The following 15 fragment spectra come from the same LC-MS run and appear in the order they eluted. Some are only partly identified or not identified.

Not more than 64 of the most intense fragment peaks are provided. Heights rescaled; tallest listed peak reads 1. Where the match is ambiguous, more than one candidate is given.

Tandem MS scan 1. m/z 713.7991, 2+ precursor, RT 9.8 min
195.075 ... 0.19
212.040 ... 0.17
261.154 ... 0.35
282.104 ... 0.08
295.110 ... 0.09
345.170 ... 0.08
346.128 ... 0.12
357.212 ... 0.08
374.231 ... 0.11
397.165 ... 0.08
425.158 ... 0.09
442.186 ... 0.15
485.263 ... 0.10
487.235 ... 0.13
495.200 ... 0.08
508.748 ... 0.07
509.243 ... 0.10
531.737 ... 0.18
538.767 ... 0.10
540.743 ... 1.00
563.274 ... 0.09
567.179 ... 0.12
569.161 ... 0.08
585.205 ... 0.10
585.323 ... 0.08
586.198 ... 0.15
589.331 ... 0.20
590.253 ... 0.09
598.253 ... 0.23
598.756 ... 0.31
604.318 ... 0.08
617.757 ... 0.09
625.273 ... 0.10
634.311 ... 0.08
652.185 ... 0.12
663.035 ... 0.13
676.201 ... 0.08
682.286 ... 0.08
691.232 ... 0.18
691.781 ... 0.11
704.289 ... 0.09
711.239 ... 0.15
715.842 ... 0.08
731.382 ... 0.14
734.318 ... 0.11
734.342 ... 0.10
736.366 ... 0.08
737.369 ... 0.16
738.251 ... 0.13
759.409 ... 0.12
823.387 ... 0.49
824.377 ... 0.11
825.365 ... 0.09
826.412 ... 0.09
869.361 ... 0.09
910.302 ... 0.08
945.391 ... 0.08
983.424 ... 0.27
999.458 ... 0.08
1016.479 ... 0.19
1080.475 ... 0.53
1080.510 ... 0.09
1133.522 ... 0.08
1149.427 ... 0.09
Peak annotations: 261.15 is y2, 589.33 is y5, 736.37 is y6, 823.39 is y7, 983.42 is y8, 1080.48 is y9, 540.74 is y9++, 598.25 is y10++, 346.13 is b3, 357.21 is y3-NH3, 485.26 is y4-NH3, 1016.48 is y9-CH4SO, 531.74 is y9-H2O++, 425.16 is b4-H2O, 585.21 is b5-H2O, 704.29 is precursor-H2O++, 598.76 is y10++ M+1, 737.37 is y6 M+1
Matches:
1. ETDPC(+57.02)SM(+15.99)SQLNK at M+1, probability 0.99
Formula: C55H92N16O24S2
Calculated monoisotopic mass: 1424.5912 Da
Explained intensity: 49%
Source protein: Mucin-6 (MUC6, Q6W4X9)
Neutral mass: 1425.584 Da (M+1 peak)

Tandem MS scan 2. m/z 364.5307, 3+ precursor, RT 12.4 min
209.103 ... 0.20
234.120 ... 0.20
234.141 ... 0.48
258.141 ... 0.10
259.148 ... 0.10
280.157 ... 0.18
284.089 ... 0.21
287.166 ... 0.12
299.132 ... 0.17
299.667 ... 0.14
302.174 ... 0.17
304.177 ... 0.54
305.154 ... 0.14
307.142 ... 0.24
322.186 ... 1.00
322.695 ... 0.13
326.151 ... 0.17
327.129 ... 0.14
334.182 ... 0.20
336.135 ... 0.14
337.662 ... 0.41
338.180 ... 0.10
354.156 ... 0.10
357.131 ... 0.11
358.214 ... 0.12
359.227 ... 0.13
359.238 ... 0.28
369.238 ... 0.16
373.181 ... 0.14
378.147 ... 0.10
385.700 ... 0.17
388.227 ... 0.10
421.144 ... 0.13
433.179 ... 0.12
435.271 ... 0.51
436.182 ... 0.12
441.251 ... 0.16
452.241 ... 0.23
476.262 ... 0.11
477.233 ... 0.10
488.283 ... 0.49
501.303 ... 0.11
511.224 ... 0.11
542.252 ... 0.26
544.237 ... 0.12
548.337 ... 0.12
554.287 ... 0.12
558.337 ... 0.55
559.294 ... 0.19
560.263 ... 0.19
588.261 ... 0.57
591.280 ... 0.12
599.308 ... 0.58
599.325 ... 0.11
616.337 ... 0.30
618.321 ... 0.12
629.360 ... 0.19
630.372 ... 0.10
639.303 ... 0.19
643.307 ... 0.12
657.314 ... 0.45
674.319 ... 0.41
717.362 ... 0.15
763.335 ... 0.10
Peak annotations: 234.14 is y2, 477.23 is y5, 560.26 is y6, 657.31 is y7, 385.70 is y8++, 322.19 is b3, 435.27 is b4, 287.17 is y3-H2O, 542.25 is y6-H2O, 639.30 is y7-H2O, 304.18 is b3-H2O, 327.13 is internal T(-18.01)GDA
Matches:
1. IHALPT(-18.01)GDASK, probability 0.70
2. IHALPTGD(-18.01)ASK, probability 0.15
Localization is not certain.
Source protein: Filamin-C (FLNC, Q14315)
Neutral mass: 1090.570 Da

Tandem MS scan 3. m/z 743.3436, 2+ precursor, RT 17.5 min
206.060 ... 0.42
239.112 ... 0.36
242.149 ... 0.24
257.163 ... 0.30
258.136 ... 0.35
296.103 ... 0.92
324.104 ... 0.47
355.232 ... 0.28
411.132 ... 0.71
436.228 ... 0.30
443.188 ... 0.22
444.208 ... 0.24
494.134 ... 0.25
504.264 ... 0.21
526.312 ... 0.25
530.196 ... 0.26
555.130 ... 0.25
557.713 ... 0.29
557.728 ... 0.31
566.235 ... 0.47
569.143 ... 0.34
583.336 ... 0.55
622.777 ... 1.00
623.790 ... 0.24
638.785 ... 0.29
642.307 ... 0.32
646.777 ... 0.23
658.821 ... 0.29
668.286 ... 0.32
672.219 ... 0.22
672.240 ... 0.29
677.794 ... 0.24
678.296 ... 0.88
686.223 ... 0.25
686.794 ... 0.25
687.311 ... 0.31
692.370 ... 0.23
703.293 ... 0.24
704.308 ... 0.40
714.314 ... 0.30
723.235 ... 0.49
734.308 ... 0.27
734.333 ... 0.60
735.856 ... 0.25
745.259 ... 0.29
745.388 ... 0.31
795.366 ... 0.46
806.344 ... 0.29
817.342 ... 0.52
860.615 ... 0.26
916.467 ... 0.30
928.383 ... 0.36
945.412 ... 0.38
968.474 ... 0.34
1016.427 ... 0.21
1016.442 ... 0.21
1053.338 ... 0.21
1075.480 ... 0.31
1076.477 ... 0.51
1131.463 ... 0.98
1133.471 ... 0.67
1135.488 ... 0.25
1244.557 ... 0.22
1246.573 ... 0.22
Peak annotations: 444.21 is y3, 703.29 is y5, 817.34 is y6, 945.41 is y7, 1016.44 is y8, 1131.46 is y9, 566.24 is y9++, 1244.56 is y10, 622.78 is y10++, 242.15 is b2, 355.23 is b3, 928.38 is y7-NH3, 557.73 is y9-NH3++, 678.30 is y11-NH3++, 734.33 is precursor-H2O++
Matches:
1. LQIN(+0.98)AQNC(+57.02)VHC(+57.02)K, probability 0.55
Neutral mass: 1484.673 Da

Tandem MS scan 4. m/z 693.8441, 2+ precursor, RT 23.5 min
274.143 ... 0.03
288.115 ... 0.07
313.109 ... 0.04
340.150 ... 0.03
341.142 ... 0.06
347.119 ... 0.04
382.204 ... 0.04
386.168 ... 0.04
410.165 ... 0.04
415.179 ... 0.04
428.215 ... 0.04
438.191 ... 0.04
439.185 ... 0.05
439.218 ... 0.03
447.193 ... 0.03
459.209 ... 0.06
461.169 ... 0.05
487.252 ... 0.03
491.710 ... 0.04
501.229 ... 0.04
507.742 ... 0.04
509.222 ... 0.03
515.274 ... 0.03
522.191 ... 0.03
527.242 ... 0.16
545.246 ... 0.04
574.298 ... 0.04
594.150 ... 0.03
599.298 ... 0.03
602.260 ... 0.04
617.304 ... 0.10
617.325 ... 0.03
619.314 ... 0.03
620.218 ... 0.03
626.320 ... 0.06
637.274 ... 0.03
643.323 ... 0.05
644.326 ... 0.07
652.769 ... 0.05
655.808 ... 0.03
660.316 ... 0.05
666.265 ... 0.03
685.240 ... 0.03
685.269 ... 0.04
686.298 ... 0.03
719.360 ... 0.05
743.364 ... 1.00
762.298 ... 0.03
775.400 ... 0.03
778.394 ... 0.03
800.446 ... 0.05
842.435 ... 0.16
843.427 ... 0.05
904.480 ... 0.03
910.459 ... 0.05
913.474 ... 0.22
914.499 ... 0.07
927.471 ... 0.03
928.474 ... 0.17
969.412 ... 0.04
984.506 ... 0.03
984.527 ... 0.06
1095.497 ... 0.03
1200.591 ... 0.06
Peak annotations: 743.36 is y7, 842.44 is y8, 913.47 is y9, 984.51 is y10, 1200.59 is y12, 274.14 is b3, 545.25 is b6, 644.33 is b7, 527.24 is b6-H2O, 626.32 is b7-H2O, 415.18 is internal GEEV
Matches:
1. SVSEAAVPGEEVGR, probability 0.90
Formula: C57H95N17O23
Calculated monoisotopic mass: 1385.6787 Da
Explained intensity: 45%
Source protein: Cadherin-11 (CDH11, P55287)
Neutral mass: 1385.674 Da

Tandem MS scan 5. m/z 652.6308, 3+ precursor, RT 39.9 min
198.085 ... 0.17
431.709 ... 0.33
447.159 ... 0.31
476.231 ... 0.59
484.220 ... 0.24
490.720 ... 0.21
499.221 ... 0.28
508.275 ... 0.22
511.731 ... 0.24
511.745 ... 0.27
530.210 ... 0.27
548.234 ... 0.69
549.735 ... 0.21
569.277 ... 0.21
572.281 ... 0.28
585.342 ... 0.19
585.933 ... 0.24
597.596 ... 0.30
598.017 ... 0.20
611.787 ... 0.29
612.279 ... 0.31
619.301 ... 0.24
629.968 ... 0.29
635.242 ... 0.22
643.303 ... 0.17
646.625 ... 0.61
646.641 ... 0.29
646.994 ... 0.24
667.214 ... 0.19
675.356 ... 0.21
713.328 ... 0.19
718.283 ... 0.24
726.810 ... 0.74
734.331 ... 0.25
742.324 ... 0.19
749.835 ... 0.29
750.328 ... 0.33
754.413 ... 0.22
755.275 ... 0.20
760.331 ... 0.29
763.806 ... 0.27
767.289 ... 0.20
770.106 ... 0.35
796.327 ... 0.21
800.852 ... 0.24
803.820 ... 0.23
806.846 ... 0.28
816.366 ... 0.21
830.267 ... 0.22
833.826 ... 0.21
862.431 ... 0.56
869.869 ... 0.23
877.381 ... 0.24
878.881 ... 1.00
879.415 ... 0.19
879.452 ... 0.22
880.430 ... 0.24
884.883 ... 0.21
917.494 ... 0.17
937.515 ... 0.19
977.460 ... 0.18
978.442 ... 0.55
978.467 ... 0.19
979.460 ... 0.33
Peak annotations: 619.30 is y5, 734.33 is y6, 862.43 is y7, 431.71 is y7++, 977.46 is y8, 749.84 is y12++, 979.46 is b8, 611.79 is b10++, 726.81 is b12++, 869.87 is y14-NH3++, 646.63 is precursor-H2O+++, 978.44 is precursor++, 978.47 is y8 M+1
Matches:
1. SIQEIQELDKDDESLR and a calcium ion in place of two protons (+37.947 Da), position not fixed by the fragments, probability 0.40
Neutral mass: 1954.871 Da

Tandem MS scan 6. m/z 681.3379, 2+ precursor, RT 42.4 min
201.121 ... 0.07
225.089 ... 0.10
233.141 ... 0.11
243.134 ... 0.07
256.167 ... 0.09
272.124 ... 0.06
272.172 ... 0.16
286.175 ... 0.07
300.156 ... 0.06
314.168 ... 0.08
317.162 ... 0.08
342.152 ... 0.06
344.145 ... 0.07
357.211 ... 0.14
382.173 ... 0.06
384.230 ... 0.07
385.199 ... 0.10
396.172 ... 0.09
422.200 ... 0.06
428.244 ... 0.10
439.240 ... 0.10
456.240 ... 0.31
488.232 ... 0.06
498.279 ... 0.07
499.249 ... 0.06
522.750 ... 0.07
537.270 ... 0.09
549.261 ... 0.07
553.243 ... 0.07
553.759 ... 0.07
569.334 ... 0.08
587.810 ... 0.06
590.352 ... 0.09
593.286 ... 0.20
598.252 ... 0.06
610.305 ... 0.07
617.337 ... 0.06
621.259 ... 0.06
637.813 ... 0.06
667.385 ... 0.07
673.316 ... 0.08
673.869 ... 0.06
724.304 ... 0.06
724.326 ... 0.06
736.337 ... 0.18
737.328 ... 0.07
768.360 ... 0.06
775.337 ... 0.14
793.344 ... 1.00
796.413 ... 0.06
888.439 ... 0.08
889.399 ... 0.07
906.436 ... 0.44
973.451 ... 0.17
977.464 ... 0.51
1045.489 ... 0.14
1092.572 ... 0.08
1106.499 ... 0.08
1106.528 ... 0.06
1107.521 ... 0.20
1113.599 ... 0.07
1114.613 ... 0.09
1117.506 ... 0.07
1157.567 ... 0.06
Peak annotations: 736.34 is y6, 793.34 is y7, 906.44 is y8, 977.46 is y9, 1106.53 is y10, 553.76 is y10++, 610.31 is y11++, 256.17 is b3, 456.24 is b5, 569.33 is b6, 775.34 is y7-H2O, 888.44 is y8-H2O, 889.40 is y8-NH3, 243.13 is internal LE
Matches:
1. AALEALGSC(+57.02)LNN(+0.98)K, probability 0.65
2. AALEALGSC(+57.02)LN(+0.98)NK, probability 0.30
Localization is not certain.
Source protein: Serine hydroxymethyltransferase, mitochondrial (SHMT2, P34897)
Neutral mass: 1360.661 Da

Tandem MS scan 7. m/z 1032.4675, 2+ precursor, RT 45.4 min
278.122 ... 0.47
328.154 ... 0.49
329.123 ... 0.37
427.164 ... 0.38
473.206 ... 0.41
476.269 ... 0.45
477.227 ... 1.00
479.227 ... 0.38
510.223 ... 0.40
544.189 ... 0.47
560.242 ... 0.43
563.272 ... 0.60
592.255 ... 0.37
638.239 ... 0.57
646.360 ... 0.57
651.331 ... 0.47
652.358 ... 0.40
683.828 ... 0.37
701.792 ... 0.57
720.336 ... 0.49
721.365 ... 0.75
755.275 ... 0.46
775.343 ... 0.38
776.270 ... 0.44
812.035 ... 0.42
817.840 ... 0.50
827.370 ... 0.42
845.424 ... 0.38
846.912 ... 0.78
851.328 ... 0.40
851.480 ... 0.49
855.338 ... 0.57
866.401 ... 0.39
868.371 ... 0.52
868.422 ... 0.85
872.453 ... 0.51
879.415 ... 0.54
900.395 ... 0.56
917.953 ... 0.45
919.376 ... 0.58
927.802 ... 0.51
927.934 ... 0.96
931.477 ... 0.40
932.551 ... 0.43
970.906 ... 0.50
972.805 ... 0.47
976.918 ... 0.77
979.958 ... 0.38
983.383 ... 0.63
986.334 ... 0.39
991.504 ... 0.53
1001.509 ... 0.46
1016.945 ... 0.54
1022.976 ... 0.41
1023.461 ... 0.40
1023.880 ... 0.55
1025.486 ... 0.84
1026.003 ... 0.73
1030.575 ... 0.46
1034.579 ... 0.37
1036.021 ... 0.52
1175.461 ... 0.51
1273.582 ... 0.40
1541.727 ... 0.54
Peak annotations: 477.23 is y4, 592.26 is y5, 983.38 is y8, 919.38 is y16++, 721.37 is b7, 868.42 is b8, 1023.46 is precursor-H2O++
Matches:
1. ILNN(+0.98)GHAFNVEFDDSQDK, probability 0.55
2. ILN(+0.98)NGHAFNVEFDDSQDK, probability 0.05
Localization is not certain.
Neutral mass: 2062.920 Da

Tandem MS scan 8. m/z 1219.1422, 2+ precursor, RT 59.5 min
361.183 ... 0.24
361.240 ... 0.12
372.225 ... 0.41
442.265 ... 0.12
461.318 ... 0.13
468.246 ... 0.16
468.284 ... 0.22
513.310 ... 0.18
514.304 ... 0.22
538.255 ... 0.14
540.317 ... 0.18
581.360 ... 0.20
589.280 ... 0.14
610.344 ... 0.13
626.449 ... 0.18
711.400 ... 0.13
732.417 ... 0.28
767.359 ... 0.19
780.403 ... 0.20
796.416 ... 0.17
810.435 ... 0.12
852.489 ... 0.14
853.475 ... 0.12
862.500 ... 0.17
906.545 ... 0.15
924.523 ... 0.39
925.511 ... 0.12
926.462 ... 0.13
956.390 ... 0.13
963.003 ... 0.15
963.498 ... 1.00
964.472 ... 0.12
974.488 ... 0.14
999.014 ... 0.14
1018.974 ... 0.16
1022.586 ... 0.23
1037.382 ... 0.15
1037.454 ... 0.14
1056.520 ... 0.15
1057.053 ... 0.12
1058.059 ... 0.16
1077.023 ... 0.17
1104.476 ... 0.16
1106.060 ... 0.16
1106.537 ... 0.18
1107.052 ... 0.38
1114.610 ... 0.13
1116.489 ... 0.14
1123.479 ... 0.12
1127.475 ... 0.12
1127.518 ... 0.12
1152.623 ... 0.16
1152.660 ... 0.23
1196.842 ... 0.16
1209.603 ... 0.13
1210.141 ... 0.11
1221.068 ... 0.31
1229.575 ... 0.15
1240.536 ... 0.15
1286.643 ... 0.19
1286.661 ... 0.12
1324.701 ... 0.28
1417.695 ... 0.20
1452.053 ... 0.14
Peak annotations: 361.24 is y3, 732.42 is y7, 1114.61 is y11, 1286.66 is y13, 963.00 is y19++, 1106.06 is y23++, 442.27 is b5, 513.31 is b6, 610.34 is b7, 852.49 is b9, 1022.59 is b11, 1210.14 is precursor-H2O++
Matches:
1. IITGGAPELAVEGN(+0.98)GPVESNAVLTK, probability 0.65
Neutral mass: 2436.270 Da

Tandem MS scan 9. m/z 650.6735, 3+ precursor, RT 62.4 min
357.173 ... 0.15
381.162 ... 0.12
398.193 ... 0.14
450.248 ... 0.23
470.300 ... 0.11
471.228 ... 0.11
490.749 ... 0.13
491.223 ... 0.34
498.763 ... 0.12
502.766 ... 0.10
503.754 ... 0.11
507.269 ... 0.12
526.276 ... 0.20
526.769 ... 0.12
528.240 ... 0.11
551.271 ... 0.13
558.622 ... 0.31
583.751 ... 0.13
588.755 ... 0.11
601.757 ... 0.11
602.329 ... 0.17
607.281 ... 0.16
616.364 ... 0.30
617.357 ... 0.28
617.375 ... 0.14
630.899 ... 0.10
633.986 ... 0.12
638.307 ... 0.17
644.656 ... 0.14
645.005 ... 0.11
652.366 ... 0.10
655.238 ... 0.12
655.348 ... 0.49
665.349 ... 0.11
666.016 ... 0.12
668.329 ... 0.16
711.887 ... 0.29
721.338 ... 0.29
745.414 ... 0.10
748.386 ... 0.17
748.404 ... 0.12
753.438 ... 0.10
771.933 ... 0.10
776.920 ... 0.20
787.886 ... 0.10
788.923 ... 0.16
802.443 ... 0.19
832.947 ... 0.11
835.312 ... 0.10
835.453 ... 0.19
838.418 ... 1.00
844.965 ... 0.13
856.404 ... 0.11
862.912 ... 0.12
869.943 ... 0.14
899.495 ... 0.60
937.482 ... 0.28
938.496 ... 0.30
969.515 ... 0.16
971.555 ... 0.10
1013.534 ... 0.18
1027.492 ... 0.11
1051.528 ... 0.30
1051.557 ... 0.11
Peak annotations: 616.36 is y6, 802.44 is y7, 899.50 is y8, 450.25 is y8++, 1013.53 is y9, 507.27 is y9++, 551.27 is b5, 638.31 is b6, 838.42 is b8, 937.48 is b9, 1051.53 is b10, 526.28 is b10++, 498.76 is y9-NH3++, 721.34 is b7-H2O, 645.01 is precursor-NH3+++
Matches:
1. VAWGHSTVVNPWGEVLAK, probability 0.90
Formula: C91H136N24O24
Calculated monoisotopic mass: 1949.0159 Da
Explained intensity: 36%
Source protein: Omega-amidase NIT2 (NIT2, Q9NQR4)
Neutral mass: 1948.999 Da

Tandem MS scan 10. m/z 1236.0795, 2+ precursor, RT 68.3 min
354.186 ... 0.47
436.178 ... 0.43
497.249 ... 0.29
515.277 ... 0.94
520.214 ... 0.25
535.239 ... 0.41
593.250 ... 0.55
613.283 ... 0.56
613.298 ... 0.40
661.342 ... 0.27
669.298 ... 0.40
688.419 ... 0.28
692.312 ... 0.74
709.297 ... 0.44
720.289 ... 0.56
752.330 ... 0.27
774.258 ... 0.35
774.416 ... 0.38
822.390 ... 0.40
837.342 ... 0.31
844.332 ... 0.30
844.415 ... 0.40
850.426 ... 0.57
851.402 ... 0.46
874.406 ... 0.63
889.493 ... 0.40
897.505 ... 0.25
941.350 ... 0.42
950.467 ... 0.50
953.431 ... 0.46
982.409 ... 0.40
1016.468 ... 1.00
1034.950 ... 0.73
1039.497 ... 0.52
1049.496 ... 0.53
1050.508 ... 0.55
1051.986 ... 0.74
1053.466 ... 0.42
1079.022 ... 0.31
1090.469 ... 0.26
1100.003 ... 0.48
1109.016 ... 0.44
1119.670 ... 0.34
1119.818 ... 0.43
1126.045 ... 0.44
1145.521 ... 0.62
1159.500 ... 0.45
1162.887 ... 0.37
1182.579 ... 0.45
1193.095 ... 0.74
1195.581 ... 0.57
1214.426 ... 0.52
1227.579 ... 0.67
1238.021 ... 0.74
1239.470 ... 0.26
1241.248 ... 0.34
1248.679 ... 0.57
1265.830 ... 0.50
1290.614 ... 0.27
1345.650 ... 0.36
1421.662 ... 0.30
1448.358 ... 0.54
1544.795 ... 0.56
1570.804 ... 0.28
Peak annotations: 436.18 is y3, 709.30 is y5, 837.34 is y6, 1049.50 is y8, 1421.66 is y12, 613.30 is b6, 1090.47 is b12-NH3, 1290.61 is b14-NH3, 1227.58 is precursor-NH3++, 1050.51 is y8 M+1
Matches:
1. QQLAGN(+0.98)GGPPEGSLDVLQSWC(+57.02)EK, probability 0.60
Neutral mass: 2470.144 Da

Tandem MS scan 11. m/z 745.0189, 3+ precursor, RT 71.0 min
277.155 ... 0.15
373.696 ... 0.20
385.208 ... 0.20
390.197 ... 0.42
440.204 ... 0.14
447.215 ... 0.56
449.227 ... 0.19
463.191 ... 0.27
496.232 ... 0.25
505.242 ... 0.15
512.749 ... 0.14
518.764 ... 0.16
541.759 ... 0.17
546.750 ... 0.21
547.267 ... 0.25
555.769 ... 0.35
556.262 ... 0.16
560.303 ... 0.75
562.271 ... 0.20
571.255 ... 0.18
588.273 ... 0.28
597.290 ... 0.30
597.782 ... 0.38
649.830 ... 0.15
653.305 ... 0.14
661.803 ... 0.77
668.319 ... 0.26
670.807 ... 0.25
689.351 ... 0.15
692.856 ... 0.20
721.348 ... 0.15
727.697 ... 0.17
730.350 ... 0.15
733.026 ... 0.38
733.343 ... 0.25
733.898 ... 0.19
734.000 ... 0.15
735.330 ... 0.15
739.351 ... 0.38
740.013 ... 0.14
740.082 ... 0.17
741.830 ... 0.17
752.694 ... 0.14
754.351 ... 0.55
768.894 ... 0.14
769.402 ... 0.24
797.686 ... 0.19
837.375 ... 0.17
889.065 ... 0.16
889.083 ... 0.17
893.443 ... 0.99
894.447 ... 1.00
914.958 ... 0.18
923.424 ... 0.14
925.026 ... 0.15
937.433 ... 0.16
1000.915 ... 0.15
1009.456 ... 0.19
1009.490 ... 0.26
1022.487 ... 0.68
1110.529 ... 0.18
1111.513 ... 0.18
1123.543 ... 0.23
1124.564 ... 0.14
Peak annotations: none made
Matches: none found
Neutral mass: 2232.035 Da

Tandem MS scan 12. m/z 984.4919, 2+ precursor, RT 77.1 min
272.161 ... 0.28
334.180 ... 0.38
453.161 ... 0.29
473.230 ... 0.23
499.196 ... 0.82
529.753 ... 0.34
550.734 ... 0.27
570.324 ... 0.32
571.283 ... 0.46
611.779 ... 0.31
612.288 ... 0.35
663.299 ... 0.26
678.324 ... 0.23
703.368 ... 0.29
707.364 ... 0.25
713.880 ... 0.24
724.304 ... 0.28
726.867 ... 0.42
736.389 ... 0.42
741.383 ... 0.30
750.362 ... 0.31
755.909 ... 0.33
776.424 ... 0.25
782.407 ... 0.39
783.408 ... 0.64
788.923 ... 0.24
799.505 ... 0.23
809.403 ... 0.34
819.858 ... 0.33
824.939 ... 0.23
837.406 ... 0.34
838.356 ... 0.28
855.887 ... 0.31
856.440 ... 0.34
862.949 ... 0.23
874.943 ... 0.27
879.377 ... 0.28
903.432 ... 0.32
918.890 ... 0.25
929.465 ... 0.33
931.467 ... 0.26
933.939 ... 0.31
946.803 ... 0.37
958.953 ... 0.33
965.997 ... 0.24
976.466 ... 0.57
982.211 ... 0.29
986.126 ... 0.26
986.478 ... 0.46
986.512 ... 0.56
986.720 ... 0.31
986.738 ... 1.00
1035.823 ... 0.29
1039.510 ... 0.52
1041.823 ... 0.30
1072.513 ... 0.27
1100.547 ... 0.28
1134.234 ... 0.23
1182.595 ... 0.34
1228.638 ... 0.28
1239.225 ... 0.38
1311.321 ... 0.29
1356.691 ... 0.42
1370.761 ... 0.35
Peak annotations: 570.32 is y4, 782.41 is y6, 1228.64 is y10, 1356.69 is y11, 499.20 is b4, 612.29 is b5
Matches:
1. C(+39.99)QNILQGNFKPDFYLK, probability 0.35
Neutral mass: 1966.969 Da

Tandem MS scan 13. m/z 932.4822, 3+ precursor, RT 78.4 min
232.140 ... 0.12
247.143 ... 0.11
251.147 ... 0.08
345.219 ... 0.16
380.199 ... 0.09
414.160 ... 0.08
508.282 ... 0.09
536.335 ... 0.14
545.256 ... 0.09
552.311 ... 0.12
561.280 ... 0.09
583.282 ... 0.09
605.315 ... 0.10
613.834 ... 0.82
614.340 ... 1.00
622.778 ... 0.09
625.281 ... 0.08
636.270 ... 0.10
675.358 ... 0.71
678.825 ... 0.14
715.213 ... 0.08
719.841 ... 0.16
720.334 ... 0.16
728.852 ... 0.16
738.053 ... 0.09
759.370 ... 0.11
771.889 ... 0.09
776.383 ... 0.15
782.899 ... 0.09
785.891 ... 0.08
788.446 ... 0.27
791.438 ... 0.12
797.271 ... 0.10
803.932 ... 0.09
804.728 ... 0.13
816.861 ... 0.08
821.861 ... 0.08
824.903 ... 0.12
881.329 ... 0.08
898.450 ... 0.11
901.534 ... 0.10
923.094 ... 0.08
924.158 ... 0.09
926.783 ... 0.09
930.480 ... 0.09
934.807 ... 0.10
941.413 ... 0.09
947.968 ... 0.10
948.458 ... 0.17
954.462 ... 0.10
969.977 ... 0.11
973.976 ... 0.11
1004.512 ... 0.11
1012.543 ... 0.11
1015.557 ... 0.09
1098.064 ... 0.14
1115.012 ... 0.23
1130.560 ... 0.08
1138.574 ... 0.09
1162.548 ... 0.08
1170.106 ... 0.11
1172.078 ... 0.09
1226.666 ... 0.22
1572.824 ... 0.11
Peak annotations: 232.14 is y2, 345.22 is y3, 675.36 is y6, 788.45 is y7, 901.53 is y8, 1015.56 is y9, 508.28 is y9++, 1226.67 is y11, 613.83 is y11++, 545.26 is b6, 728.85 is b14++, 947.97 is b18++, 1004.51 is b19++, 605.32 is y11-NH3++, 719.84 is b14-H2O++, 720.33 is b14-NH3++, 776.38 is b15-H2O++, 824.90 is b16-H2O++, 552.31 is internal PNNLI, 614.34 is y11++ M+1
Matches:
1. ASLDASTQTTHELTIPNNLIGC(+57.02)IIGR, probability 0.90
Formula: C118H199N35O41S
Calculated monoisotopic mass: 2794.4283 Da
Explained intensity: 52%
Source protein: Poly(rC)-binding protein 1 (PCBP1, Q15365)
Neutral mass: 2794.425 Da

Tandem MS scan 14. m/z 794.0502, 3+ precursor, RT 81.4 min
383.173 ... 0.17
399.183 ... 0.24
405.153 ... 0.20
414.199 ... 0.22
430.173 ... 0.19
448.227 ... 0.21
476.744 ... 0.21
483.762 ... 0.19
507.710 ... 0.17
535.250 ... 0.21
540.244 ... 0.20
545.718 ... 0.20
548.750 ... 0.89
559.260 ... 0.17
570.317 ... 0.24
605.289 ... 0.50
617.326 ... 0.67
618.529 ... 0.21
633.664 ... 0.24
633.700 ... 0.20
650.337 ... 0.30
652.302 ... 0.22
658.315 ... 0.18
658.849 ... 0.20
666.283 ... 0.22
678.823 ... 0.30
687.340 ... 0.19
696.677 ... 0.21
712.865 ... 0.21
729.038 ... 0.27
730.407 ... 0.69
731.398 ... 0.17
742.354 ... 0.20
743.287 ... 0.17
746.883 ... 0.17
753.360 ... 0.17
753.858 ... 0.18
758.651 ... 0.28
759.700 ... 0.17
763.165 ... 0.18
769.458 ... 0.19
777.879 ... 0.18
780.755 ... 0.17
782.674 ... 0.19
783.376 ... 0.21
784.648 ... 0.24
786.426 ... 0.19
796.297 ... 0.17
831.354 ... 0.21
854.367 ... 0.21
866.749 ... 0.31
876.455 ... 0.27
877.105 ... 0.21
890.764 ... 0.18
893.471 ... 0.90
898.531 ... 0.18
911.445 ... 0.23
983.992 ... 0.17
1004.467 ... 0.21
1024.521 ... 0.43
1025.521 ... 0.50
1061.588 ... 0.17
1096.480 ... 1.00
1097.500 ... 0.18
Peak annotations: none made
Matches: unknown
Neutral mass: 2379.129 Da

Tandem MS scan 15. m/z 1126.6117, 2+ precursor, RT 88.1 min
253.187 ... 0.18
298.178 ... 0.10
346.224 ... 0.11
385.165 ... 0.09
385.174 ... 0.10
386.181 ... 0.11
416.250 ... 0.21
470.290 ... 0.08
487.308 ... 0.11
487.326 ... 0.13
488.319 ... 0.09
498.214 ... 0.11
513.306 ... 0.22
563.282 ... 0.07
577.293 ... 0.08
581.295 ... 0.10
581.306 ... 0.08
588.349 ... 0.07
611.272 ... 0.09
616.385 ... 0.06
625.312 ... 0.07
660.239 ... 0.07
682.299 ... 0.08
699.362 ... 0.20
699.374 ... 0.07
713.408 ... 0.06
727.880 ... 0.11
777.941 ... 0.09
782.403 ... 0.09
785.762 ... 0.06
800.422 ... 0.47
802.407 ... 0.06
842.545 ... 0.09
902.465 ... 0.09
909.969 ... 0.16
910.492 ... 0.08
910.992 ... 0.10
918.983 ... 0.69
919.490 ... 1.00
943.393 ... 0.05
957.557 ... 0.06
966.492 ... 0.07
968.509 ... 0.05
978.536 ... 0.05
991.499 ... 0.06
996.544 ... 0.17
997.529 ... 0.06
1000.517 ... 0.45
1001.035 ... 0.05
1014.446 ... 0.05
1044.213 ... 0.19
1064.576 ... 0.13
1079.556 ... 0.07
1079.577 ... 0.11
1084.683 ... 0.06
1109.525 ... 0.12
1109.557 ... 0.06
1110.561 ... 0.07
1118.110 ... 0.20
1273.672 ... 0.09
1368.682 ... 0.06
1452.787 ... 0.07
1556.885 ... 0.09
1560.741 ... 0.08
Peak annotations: 487.33 is y4, 842.55 is y7, 1452.79 is y13, 918.98 is y17++, 1000.52 is y18++, 253.19 is b2, 416.25 is b3, 513.31 is b4, 699.37 is b6, 800.42 is b7, 996.54 is b9, 470.29 is y4-NH3, 909.97 is y17-H2O++, 910.49 is y17-NH3++, 991.50 is y18-H2O++, 782.40 is b7-H2O, 978.54 is b9-H2O, 1118.11 is precursor-NH3++, 298.18 is internal TPV, 385.17 is internal PADT, 581.30 is internal PADTPV, 910.99 is y17-NH3++ M+1, 919.49 is y17++ M+1
Matches:
1. (+26.02)-LLYPADTPVGNDQLLEILNK, probability 0.40
Neutral mass: 2251.209 Da

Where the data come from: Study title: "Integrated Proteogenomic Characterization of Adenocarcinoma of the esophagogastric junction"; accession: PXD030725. This one is from Homo sapiens. Proteomic and phosphoproteomic profiling of esophagogastric junction adenocarcinoma tumors and paired normal adjacent tissues from patients. The design supports tumor versus normal adjacent tissue comparisons and comparison of proteomic subtypes among tumors. Experimental condition: material: esophagogastric junction tissue. Enzyme: trypsin. Instrument used: autoflex.